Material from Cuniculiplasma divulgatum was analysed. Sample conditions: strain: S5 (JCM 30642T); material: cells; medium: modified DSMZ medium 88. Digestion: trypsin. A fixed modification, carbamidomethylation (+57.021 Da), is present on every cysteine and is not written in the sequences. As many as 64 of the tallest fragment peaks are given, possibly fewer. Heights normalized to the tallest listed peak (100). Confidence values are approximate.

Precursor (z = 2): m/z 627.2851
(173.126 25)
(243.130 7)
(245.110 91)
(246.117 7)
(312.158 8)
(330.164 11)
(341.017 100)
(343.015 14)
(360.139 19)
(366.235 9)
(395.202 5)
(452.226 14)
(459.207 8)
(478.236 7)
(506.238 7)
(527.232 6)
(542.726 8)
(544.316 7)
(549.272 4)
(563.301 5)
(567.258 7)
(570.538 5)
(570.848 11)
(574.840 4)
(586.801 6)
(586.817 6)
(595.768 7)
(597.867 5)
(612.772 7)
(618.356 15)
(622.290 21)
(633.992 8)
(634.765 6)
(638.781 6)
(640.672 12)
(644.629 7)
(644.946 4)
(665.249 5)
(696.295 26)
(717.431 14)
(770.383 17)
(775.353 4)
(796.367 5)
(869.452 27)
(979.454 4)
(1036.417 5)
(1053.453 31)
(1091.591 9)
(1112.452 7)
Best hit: SLEEVEDYRN
Assignment confidence: 99%
Modified residues: none; Chemical formula: C52H80N14O22; Calculated mass: 1252.5572 Da; Explained intensity: 22%; Backbone bonds with an ion: 6 of 9; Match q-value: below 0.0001; Taxon: Cuniculiplasma divulgatum; Precursor neutral mass: 1252.556 Da
Matched peaks: 452.23 -> y3 | 567.26 -> y4 | 696.30 -> y5 | 1053.45 -> y8 | 527.23 -> y8²⁺ | 330.16 -> b3 | 459.21 -> b4 | 1036.42 -> y8-NH3 | 312.16 -> b3-H2O | 173.13 -> a2